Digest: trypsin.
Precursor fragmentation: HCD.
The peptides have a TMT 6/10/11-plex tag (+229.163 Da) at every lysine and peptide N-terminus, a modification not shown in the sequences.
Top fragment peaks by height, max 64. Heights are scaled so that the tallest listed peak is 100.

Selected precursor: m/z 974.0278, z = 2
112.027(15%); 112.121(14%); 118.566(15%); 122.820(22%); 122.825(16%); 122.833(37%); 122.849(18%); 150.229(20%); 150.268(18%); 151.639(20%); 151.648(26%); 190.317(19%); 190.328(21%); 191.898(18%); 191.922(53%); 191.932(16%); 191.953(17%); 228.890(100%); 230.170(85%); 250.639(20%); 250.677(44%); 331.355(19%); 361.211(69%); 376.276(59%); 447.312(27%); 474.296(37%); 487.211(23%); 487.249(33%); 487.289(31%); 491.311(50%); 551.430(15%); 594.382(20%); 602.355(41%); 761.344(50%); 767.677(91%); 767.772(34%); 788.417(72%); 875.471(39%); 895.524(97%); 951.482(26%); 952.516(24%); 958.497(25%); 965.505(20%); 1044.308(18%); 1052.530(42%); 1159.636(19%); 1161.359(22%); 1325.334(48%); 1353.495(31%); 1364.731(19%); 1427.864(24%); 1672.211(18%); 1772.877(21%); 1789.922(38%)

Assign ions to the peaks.
y1 (376.276) | y2 (447.312) | y3 (594.382) | y6 (895.524) | y8 (1159.636) | b1 (361.211) | b2 (474.296) | b3 (602.355) | b5 (788.417) | b6 (951.482) | b7 (1052.530) | cleaved tag (230.170)

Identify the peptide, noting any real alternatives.
MLQADYTPGFFAK, 0.99

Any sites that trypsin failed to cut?
It has none.

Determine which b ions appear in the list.
b1, b2, b3, b5, b6 and b7.